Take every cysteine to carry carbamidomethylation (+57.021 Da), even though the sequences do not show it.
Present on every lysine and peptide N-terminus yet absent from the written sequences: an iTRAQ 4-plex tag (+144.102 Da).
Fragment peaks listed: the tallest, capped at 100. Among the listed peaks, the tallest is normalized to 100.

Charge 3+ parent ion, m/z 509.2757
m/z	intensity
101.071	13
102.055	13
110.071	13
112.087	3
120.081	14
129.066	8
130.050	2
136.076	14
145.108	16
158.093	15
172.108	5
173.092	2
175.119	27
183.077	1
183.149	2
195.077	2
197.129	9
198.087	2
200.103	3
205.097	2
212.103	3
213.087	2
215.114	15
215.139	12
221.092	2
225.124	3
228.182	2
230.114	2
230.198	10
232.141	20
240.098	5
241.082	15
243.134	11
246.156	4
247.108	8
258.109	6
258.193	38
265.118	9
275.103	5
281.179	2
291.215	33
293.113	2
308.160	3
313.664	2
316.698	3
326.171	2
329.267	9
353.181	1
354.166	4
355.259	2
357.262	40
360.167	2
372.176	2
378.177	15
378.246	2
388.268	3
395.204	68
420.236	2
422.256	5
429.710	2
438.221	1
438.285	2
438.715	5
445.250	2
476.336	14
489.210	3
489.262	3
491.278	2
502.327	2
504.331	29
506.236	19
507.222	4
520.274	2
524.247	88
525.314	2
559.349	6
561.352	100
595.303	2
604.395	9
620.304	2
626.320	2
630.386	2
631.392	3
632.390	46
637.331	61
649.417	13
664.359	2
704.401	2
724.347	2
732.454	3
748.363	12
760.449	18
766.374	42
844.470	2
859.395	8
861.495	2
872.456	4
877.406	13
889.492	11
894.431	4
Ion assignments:
175.119: y1
232.141: y2
395.204: y3
524.247: y4
637.331: y5
766.374: y6
894.431: y7
258.193: b1
357.262: b2
504.331: b3
561.352: b4
632.390: b5
760.449: b6
889.492: b7
158.093: y1-17
215.114: y2-17
378.177: y3-17
506.236: y4-18
507.222: y4-17
620.304: y5-17
748.363: y6-18
877.406: y7-17
438.715: y7-18^2
872.456: b7-17
230.198: a1
329.267: a2
476.336: a3
604.395: a5
732.454: a6
861.495: a7
129.066: internal GA
172.108: internal AQ-28
200.103: internal AQ
205.097: internal FG
215.139: internal EI-28
221.092: internal YG
225.124: internal EI-18
230.114: internal QE-28
240.098: internal QE-18
243.134: internal EI
258.109: internal QE
265.118: internal EY-28
275.103: internal EY-18
293.113: internal EY
354.166: internal EIE-18
372.176: internal EIE
101.071: immonium Q
102.055: immonium E
112.087: immonium R-17
120.081: immonium F
136.076: immonium Y
145.108: intact tag
Rank 1: LVFGAQEIEYGR 99%
Modified residues: only the fixed ones; Formula: C67[13C]3H108N17[15N]O20; Theoretical neutral mass: 1524.8058 Da; Precursor error: -0.4 ppm; Explained intensity: 82%; Bonds covered: 11 of 11; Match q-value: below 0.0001; Protein match: Acrosin (Acr, P23578); Protein positions: 102-113; Protein's organism: Mus musculus; Observed mass: 1524.805 Da

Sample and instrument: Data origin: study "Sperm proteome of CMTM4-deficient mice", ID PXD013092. Species: Mus musculus. Sample conditions: material: sperm; itraq mix: Cmtm4 knockout and wild type. The proteins underwent trypsin digestion. Measured on Q Exactive.